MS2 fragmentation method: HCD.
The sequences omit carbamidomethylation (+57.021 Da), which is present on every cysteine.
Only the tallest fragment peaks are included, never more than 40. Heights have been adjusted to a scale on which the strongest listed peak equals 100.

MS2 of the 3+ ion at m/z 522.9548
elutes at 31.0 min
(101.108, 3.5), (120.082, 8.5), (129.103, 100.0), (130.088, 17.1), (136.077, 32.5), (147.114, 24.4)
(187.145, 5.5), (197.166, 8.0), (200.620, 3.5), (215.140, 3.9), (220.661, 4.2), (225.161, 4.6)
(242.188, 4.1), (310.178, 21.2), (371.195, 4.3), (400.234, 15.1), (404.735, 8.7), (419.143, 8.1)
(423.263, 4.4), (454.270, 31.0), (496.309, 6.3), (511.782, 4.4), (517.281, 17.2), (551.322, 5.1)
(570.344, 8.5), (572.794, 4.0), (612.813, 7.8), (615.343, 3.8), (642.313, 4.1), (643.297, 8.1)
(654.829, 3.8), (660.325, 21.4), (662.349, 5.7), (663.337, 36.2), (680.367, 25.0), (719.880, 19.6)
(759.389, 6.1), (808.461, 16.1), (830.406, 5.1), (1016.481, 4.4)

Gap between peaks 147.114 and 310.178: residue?
A gap of 163.064 fits tyrosine (Y), residue mass 163.063.

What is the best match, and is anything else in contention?
KLTSDDVKEQIYK
Confidence: 99%
Alternative assignments: none close

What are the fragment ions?
101.108	a1
129.103	y1-H2O
130.088	y1-NH3
136.077	immonium Y
147.114	y1
187.145	int. LT-CO
215.140	int. LT
225.161	b2-NH3
242.188	b2
310.178	y2
371.195	b7-H2O++
404.735	y6++
419.143	int. TSDD
423.263	y3
454.270	y7++
511.782	y8++
517.281	parent-NH3+++
551.322	y4
572.794	b10++
612.813	y10++
642.313	b6-H2O
643.297	b6-NH3
654.829	y11-NH3++
660.325	b6
662.349	y5-H2O
663.337	y11++
680.367	y5
719.880	y12++
759.389	b7
808.461	y6

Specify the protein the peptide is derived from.
Small ribosomal subunit protein uS15 (RPS13, P62277), residues 27 to 39.

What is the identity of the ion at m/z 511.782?
The peak at m/z 511.782 is assigned to y8++, which represents the last 8 residues (DVKEQIYK), charge 2+.